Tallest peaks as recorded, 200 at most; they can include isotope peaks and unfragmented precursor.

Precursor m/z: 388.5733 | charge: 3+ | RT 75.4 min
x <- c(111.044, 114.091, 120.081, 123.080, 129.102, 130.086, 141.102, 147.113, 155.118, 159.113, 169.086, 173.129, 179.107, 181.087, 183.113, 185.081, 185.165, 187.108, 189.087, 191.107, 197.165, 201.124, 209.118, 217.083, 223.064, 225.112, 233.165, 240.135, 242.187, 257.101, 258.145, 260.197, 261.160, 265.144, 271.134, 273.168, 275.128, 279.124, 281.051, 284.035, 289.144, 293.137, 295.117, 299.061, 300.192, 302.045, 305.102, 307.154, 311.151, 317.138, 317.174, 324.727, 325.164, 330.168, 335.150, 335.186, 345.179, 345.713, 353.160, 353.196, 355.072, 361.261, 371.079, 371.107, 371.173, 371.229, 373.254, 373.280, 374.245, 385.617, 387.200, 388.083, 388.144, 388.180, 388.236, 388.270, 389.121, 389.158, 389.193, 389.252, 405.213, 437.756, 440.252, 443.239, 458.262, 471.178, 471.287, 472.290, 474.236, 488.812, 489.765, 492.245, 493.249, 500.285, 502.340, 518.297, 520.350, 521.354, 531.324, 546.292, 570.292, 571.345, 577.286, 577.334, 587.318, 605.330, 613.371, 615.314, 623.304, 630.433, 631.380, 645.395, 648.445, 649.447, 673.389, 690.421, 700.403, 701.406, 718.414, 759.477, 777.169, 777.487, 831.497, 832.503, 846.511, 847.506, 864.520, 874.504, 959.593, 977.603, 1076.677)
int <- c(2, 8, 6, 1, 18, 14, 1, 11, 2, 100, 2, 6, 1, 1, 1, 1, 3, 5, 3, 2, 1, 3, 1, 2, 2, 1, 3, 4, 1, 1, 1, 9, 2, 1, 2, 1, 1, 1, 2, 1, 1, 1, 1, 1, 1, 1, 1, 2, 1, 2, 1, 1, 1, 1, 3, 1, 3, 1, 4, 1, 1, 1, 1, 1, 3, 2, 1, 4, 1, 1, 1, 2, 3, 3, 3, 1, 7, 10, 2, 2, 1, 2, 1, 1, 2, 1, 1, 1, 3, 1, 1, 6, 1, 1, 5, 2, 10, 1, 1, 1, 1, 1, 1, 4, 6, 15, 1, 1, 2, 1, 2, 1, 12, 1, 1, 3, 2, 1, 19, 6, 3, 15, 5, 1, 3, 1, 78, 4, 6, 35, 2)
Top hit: SVLSEKFILK, secure
Molecular formula: C55H94N12O15 | Calculated monoisotopic mass: 1162.6962 Da | Mass error: +1.6 ppm | Matched intensity: 68% | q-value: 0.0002 | From protein: Mast/stem cell growth factor receptor Kit (KIT, P10721) | Protein positions: 194-203 | Taxon: Homo sapiens | Stretches of unproven order: none
Peak annotations: 120.08 = immonium F, 129.10 = y1-H2O, 130.09 = y1-NH3, 147.11 = y1, 159.11 = a2, 173.13 = int. LS-CO, 183.11 = int. LS-H2O, 187.11 = b2, 189.09 = int. SE-CO, 201.12 = int. LS, 217.08 = int. SE, 233.17 = int. FI-CO, 240.14 = int. EK-H2O, 242.19 = y2-H2O, 258.15 = int. EK, 260.20 = y2, 261.16 = int. FI, 300.19 = b3, 324.73 = y5 2+, 330.17 = int. LSE, 345.18 = int. SEK, 373.28 = y3, 374.25 = int. FIL, 387.20 = int. EKF-H2O, 389.25 = int. KFI, 405.21 = int. EKF, 458.26 = int. LSEK, 492.25 = int. SEKF, 493.25 = int. SEKF M+1, 502.34 = y4-H2O, 518.30 = int. EKFI, 520.35 = y4, 521.35 = y4 M+1, 648.45 = y5, 649.45 = y5 M+1, 759.48 = y6-H2O, 777.49 = y6, 846.51 = y7-H2O, 864.52 = y7, 959.59 = y8-H2O, 977.60 = y8, 1076.68 = y9

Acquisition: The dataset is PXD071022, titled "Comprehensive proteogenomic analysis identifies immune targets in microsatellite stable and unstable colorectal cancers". Species of origin: Homo sapiens. Recorded for this sample: material: primary tumor tissue (colon); clinical group: gastrointestinal stromal tumor; extract: HLA class I peptides (W6/32 immunoprecipitation). The samples were not digested with a protease. Source instrument: Orbitrap Ascend.